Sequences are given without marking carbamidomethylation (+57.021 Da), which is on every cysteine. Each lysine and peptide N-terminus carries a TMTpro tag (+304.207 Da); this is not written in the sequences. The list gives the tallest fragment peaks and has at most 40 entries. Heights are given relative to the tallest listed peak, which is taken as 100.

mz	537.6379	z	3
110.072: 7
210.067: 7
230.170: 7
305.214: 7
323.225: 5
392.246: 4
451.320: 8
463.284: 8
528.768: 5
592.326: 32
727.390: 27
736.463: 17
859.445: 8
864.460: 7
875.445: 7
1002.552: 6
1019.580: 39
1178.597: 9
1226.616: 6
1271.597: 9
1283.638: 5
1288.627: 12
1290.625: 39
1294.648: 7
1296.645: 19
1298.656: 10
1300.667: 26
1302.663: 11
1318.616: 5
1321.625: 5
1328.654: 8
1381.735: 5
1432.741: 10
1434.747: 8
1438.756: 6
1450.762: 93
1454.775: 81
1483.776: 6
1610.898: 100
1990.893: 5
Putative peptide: SAEPADREK
Probability: 0.99
Modifications: only the fixed ones | Elemental formula: C56[13C]14H117N15[15N]4O23 | Precursor mass error: -0.1 ppm | Intensity explained: 33% | Bonds covered: 5 of 8 | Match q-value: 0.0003 | Observed mass: 1609.892 Da
Fragment ions: intact tag 305.214, b1 392.246, y1 451.320, b2 463.284, b3 592.326, y3 736.463, b6 875.445, y6-17 1002.552, y6 1019.580, p 1610.898

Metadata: The origin of the sample is Python bivittatus. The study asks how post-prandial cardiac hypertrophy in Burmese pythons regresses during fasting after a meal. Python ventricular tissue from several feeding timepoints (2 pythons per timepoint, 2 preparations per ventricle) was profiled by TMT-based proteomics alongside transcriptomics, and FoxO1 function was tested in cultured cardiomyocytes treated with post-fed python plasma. Sample details: material: heart ventricle tissue; mixed: pooled feeding timepoints (TMT multiplex). Protease used: trypsin. Recorded on Q Exactive HF-X. Where isotope peaks gave a fragment's charge, it was converted to its singly charged m/z.